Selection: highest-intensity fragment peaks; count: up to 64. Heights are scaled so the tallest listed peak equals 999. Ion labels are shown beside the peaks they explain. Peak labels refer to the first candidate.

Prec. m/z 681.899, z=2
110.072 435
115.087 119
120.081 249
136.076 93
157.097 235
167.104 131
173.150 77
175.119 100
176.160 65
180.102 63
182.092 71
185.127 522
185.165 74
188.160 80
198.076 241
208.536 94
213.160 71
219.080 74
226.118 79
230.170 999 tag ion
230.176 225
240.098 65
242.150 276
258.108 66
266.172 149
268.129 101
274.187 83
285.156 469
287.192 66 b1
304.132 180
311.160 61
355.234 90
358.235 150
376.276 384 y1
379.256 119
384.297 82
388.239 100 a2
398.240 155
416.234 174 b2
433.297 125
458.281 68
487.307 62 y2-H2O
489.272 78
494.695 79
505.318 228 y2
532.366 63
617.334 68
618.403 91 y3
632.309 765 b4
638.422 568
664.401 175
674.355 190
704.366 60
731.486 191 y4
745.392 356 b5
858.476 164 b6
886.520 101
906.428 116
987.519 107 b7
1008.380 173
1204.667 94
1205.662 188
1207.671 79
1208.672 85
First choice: (tmt)-GETDLIQ(deam)K(tmt) (prob. 99%)
PTMs: a TMT 6/10/11-plex tag on the N-terminus, deamidation on Q7 and a TMT 6/10/11-plex tag on K8
Formula: C54[13C]8H105N11[15N]2O20
Bonds covered: 6 of 7
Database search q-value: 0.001
Order taken from the database: T3-D4

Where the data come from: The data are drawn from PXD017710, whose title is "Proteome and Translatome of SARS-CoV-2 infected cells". Organism of origin: Homo sapiens. Digestion was done with trypsin. Spectra were recorded on Q Exactive HF using HCD fragmentation.